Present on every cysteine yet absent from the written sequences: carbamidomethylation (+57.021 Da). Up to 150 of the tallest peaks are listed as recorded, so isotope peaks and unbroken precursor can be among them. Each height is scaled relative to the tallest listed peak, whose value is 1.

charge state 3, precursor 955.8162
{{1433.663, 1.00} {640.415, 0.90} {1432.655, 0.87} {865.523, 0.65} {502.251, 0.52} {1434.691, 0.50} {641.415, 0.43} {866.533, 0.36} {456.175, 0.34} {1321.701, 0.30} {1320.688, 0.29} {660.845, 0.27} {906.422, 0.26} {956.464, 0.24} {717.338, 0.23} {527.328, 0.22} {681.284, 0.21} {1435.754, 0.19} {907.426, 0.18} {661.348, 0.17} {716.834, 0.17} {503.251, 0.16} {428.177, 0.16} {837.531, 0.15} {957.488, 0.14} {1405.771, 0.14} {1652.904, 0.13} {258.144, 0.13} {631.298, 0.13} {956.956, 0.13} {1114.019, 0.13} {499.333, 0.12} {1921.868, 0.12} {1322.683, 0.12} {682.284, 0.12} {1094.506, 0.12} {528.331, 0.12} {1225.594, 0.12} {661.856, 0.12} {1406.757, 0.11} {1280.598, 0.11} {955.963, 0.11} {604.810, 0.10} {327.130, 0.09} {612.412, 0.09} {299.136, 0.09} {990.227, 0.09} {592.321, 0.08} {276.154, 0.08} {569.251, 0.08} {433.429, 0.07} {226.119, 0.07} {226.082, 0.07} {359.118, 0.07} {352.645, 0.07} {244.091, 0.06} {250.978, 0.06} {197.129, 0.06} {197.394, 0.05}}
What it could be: {"RVSAILPGAPDNELPSNEVFQEPEEK": "probable"}
Modifications: none
Calculated monoisotopic mass: 2864.4192 Da
Mass error: +2.6 ppm
Matched intensity: 71%
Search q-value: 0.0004
From protein: Protein Niban 1 (Niban1, Q3UW53)
Species: Mus musculus
Measured neutral mass: 2864.427 Da
Stretches of unproven order: R1-I5, P7-A9, P10-E13, P15-V19, F20-Q21, P23-E24, E25-K26
What each peak is: 226.082 int NE-H2O; 226.119 int PGA; 244.091 int NE; 258.144 y2-H2O; 276.154 y2; 299.136 int PSN; 327.130 int PDN; 359.118 int DNE; 428.177 int PSNE; 456.175 int PDNE; 499.333 a5; 502.251 y4; 503.251 y4 13C; 527.328 b5; 528.331 b5 13C; 631.298 y5; 640.415 b6; 641.415 b6 13C; 660.845 b13^2+; 661.348 b13^2+ 13C; 716.834 y12^2+; 717.338 y12^2+ 13C; 837.531 a9; 865.523 b9; 866.533 b9 13C; 906.422 y7; 907.426 y7 13C; 1320.688 b13; 1321.701 b13 13C; 1432.655 y12; 1433.663 y12 13C

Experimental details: Sample source (organism): Mus musculus. Conditions of this sample: material: retina; genotype: Pde6b rd10 homozygous; health: retinitis pigmentosa model; time: postnatal day 38; setting: dark rearing to postnatal day 28, then cyclic light rearing for 9 days; sex: male. Digestion protease: trypsin. Recorded with HCD fragmentation (instrument: Q Exactive).